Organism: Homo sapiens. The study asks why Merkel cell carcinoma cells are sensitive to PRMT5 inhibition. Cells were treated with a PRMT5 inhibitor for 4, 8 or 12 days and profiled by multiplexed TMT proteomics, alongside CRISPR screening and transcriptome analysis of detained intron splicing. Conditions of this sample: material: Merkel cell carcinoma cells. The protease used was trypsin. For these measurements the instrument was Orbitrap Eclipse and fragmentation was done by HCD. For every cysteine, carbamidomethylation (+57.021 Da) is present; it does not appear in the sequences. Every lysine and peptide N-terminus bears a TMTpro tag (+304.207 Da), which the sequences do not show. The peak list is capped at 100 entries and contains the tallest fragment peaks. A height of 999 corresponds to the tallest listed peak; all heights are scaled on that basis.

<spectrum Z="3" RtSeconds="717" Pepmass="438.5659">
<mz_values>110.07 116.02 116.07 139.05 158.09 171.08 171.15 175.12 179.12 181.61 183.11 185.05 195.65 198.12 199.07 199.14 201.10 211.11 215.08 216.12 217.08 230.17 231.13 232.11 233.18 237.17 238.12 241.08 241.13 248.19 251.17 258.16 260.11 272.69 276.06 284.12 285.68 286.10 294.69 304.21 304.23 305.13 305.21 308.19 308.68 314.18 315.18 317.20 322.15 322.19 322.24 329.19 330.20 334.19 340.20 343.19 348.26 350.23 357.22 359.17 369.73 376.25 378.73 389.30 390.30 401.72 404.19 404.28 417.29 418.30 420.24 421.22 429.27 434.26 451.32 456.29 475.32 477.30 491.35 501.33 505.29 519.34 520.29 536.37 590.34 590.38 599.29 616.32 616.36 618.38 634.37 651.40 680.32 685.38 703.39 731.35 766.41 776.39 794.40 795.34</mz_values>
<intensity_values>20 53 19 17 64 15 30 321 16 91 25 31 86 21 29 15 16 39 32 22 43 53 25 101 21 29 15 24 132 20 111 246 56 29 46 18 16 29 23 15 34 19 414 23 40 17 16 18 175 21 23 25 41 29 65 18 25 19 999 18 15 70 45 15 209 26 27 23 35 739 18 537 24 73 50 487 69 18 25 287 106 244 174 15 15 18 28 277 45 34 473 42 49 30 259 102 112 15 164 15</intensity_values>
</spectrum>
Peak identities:
m/z 175.12: y1
m/z 322.15: y2
m/z 421.22: y3
m/z 211.11: y3 2+
m/z 520.29: y4
m/z 680.32: y5
m/z 795.34: y6
m/z 418.30: b1
m/z 519.34: b2
m/z 634.37: b3
m/z 794.40: b4
m/z 158.09: y1-NH3
m/z 258.16: y2-CH4SO
m/z 305.13: y2-NH3
m/z 357.22: y3-CH4SO
m/z 404.19: y3-NH3
m/z 179.12: y3-CH4SO 2+
m/z 456.29: y4-CH4SO
m/z 616.32: y5-CH4SO
m/z 731.35: y6-CH4SO
m/z 501.33: b2-H2O
m/z 616.36: b3-H2O
m/z 776.39: b4-H2O
m/z 390.30: a1
m/z 491.35: a2
m/z 766.41: a4
m/z 359.17: int. CVV
m/z 305.21: cleaved tag
Sequences that fit:
  LTDCVVM[+15.9949]R (prob. 0.99)
Formula: C48[13C]7H97N13[15N]2O17S2
Error: -3.4 ppm
Cleavages seen: 7 of 7
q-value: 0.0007
Observed mass: 1312.676 Da
Order not shown by the fragments: none